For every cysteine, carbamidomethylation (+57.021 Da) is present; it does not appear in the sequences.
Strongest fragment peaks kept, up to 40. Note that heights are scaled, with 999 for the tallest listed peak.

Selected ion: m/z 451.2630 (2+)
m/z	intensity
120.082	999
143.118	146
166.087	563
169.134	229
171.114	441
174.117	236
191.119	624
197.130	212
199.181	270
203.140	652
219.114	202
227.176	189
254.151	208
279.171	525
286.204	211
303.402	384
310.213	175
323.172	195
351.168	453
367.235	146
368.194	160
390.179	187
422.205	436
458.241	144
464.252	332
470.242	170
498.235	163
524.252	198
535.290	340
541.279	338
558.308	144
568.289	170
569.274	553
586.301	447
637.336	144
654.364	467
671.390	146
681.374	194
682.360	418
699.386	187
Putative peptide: AFNGPVLIA (very strong, 98%)
Mods: none
Backbone bonds with an ion: 4 of 8
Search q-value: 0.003
Neutral mass: 900.511 Da
Stretches of unproven order: A1-F2, N3-G4, P5-V6, I8-A9
Fragment assignments: 120.082 [immonium F], 191.119 [a2], 203.140 [y2], 219.114 [b2], 254.151 [int(GPV)], 310.213 [int(PVL)], 367.235 [int(GPVL)], 368.194 [int(NGPV)], 390.179 [b4], 558.308 [a6], 568.289 [b6-H2O], 569.274 [b6-NH3], 586.301 [b6], 671.390 [a7], 681.374 [b7-H2O], 682.360 [b7-NH3], 699.386 [b7]

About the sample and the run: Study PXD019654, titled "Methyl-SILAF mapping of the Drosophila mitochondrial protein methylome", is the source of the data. Biological source: Drosophila melanogaster. Proteins were cut into peptides with trypsin. The data were collected using HCD fragmentation.